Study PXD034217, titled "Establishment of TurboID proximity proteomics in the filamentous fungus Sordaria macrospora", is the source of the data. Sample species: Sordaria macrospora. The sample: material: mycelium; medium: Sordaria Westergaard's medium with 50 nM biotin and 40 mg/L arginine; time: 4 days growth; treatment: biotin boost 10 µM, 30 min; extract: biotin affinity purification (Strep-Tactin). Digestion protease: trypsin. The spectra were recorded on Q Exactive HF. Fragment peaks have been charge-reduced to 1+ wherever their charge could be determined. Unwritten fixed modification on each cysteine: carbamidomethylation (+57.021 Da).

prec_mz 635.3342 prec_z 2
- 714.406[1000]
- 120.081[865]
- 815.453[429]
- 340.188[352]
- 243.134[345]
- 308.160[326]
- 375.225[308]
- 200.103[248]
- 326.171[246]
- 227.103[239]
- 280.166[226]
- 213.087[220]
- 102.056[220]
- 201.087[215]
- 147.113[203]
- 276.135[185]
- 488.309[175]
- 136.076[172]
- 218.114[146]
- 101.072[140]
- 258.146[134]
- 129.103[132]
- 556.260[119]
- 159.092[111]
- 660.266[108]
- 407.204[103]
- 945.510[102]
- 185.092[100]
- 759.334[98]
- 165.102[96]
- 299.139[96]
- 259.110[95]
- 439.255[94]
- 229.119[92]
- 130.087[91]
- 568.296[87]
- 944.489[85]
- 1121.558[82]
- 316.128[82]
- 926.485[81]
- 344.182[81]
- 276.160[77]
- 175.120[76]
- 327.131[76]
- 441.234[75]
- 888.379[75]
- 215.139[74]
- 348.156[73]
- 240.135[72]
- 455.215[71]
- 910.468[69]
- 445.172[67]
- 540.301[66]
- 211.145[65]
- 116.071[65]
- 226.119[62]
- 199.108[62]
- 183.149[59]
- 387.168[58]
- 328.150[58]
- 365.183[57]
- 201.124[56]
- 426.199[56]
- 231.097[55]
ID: [Gln->pyro-Glu]-QTLETPEIVEK, probability 99%
Molecular formula: C56H92N12O21; Calculated monoisotopic mass: 1268.6500 Da; Error: +3.0 ppm; Bonds covered: 8 of 10; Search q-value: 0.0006; Protein: glycine--tRNA ligase (SMACR_08842, A0A8S8ZGD1); Location: 478-488; Residues whose order the peaks leave open: Q1-T2, P6-E7
Assigned peaks:
| m/z | ion |
|---|---|
| 147.113 | y1 |
| 276.160 | y2 |
| 375.225 | y3 |
| 488.309 | y4 |
| 714.406 | y6 |
| 815.453 | y7 |
| 944.489 | y8 |
| 213.087 | b2 |
| 326.171 | b3 |
| 455.215 | b4 |
| 556.260 | b5 |
| 129.103 | y1-18 |
| 130.087 | y1-17 |
| 258.146 | y2-18 |
| 926.485 | y8-18 |
| 308.160 | b3-18 |
| 185.092 | a2 |
| 328.150 | int. ETP |
| 340.188 | int. PEI |
| 344.182 | int. TLE |
| 439.255 | int. PEIV |
| 441.234 | int. LETP |
| 568.296 | int. PEIVE |
| 101.072 | Imm-Q |
| 102.056 | Imm-E |